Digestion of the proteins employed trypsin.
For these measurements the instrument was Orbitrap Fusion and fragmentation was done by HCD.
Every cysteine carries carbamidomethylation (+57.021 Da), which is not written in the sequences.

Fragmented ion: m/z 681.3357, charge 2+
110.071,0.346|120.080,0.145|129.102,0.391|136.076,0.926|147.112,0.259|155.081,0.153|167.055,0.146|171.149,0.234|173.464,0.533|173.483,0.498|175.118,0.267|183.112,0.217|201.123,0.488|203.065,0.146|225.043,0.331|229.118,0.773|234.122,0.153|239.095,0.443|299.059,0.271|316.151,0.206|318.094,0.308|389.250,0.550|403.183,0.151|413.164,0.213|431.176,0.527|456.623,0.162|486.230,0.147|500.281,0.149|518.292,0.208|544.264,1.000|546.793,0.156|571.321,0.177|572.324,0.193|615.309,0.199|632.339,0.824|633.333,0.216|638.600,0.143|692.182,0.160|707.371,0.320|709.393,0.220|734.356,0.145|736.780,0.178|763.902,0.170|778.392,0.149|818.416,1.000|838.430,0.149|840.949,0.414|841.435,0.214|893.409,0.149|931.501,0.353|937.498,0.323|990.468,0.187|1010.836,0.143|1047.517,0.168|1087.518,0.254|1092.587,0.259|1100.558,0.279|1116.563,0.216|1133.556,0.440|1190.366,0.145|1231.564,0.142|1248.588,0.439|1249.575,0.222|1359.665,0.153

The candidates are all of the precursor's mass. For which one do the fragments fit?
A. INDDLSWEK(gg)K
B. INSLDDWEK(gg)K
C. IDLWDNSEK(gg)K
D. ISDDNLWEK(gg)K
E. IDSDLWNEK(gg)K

IDSDLWNEK(gg)K, listed as E. Number of matched b and y ions: 4 for A, 5 for B, 6 for C, 8 for D and 12 for E.

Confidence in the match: confident, 99%
Fragment matches: y1-H2O (129.10), y1 (147.11), a2 (201.12), internal-DS (203.07), b2 (229.12), b3 (316.15), internal-DSD (318.09), y2 (389.25), a4 (403.18), b4-H2O (413.16), b4 (431.18), internal-NEK(gg) (486.23), y3-H2O (500.28), y3 (518.29), b5 (544.26), y4-NH3 (615.31), y4 (632.34), y5 (818.42), y6 (931.50), y8 (1133.56), y9-NH3 (1231.56), y9 (1248.59)